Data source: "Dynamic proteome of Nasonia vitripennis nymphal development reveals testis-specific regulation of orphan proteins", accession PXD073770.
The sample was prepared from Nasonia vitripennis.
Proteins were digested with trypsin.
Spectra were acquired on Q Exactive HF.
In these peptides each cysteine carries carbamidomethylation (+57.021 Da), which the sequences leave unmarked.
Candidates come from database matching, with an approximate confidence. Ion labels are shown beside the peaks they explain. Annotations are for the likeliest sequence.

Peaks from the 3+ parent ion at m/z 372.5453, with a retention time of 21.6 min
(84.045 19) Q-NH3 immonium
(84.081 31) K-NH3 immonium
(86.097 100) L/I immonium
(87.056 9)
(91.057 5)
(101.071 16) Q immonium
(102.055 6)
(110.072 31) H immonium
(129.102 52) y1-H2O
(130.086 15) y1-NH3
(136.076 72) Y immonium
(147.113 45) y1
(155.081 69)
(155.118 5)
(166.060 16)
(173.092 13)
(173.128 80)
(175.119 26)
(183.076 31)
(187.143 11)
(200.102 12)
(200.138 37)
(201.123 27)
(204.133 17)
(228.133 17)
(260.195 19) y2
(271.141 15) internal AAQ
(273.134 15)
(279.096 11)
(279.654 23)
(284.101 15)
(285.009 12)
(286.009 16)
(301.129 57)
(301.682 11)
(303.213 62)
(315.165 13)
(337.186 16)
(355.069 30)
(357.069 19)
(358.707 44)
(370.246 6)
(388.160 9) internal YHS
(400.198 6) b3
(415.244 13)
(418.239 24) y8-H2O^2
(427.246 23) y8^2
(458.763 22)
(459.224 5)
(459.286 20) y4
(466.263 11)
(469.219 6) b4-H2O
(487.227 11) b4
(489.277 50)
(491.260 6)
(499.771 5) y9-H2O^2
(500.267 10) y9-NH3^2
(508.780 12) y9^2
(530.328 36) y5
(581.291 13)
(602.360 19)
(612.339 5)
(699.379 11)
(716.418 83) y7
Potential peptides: {"VYHSVAAQLK": "99%"}
PTMs: none
Calculated mass: 1114.6135 Da
Precursor error: +0.5 ppm
Share of listed intensity explained: 43%
Bonds covered: 8 of 9
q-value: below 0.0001
Measured neutral mass: 1114.614 Da